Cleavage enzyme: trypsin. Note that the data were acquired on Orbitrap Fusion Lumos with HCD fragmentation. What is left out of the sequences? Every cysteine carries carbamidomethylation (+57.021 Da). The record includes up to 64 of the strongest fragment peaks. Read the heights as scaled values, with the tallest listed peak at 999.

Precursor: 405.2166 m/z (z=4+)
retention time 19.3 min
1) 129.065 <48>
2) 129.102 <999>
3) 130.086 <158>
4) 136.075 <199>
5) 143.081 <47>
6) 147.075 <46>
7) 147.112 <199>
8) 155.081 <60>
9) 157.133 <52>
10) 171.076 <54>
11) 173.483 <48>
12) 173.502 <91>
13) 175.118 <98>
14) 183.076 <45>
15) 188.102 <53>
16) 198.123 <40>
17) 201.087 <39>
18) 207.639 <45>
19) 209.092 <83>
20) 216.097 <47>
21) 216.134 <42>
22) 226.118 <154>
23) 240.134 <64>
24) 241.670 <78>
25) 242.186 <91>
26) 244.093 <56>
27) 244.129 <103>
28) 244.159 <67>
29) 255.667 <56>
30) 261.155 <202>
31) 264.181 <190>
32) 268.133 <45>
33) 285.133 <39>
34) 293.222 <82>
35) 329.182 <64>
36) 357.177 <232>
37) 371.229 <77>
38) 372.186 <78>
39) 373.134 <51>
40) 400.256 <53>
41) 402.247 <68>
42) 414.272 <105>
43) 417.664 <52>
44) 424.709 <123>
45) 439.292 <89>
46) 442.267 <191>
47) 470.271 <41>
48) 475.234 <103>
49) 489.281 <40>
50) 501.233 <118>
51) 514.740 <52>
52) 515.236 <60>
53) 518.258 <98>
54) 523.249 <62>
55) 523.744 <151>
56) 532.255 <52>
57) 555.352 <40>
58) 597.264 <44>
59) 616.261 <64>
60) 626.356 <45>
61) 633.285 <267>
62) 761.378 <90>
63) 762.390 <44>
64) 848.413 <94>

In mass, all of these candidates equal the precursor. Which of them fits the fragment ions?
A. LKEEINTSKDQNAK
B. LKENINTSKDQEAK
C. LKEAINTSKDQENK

C = LKEAINTSKDQENK.

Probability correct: 99%
Annotation:
129.102  y1-H2O
130.086  y1-NH3
147.112  y1
242.186  b2
244.129  y2-NH3
261.155  y2
329.182  internal KEA
371.229  b3
372.186  y3-H2O
373.134  internal DQE
414.272  a4
424.709  y7 2+
442.267  b4
475.234  y8 2+
501.233  y4-NH3
518.258  y4
523.249  y9-H2O 2+
523.744  y9-NH3 2+
532.255  y9 2+
555.352  b5
616.261  y5-NH3
633.285  y5
761.378  y6
848.413  y7